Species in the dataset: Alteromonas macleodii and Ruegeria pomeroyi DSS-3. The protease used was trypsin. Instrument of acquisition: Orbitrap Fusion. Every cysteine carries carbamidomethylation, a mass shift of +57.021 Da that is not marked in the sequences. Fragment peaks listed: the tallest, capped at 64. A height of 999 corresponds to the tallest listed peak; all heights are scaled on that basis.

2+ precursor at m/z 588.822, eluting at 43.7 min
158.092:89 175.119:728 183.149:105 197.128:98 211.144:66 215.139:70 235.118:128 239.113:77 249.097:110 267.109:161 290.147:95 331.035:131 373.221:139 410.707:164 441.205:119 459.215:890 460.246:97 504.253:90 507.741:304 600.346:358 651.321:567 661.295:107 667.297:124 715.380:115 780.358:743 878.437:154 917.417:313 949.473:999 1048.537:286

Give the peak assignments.
175.119 -> y1, 373.221 -> y3, 600.346 -> y5, 715.380 -> y6, 878.437 -> y7, 949.473 -> y8, 1048.537 -> y9, 158.092 -> y1-NH3, 211.144 -> b2-NH3

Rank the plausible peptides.
KVAYDVQPTR (confidence 0.99)
Another precursor seems to contribute: YPHEFSGGQR, charge 2, m/z 589.27; its peaks: 504.253 -> y5, 651.321 -> y6, 780.358 -> y7, 917.417 -> y8